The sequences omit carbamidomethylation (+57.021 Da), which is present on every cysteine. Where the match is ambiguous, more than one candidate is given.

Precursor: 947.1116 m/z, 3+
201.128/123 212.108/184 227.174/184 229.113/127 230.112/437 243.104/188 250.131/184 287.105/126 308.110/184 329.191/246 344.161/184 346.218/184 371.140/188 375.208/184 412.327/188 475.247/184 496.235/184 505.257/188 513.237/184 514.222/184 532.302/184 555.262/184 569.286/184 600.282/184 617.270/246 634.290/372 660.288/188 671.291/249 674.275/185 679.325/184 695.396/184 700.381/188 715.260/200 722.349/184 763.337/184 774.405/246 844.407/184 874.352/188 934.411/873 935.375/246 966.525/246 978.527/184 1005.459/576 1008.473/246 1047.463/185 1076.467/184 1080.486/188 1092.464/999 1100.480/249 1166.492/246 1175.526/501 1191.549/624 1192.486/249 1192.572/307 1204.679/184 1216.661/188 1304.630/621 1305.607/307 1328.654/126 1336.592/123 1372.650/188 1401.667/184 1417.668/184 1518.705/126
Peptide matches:
* TQNSWGSGDLFQTILVSANGEEMAQR: 90%
Theoretical neutral mass: 2838.3243 Da; Mass error: -4.0 ppm; Matched intensity: 39%; Cleavages seen: 11 of 25; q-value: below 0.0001; Measured neutral mass: 2838.313 Da
Fragment annotation: [(230.11, "b2+"), (344.16, "b3+"), (505.26, "y4+"), (617.27, "b5+"), (634.29, "y5+"), (763.34, "y6+"), (934.41, "y8+"), (1005.46, "y9+"), (1092.46, "y10+"), (1175.53, "b11-H2O+"), (1191.55, "y11+"), (1304.63, "y12+"), (1305.61, "y24++"), (1518.71, "b14-NH3+")]

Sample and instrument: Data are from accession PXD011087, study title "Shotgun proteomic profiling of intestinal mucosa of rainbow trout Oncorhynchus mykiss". The origin of the sample is Oncorhynchus mykiss. Sample conditions: material: posterior intestinal mucosa; treatment: mock exposure (sterile tryptic soya broth); time: 3 days post exposure; extract: FASP tryptic digest. Proteolysis was carried out with trypsin. The spectra were recorded on TripleTOF 5600.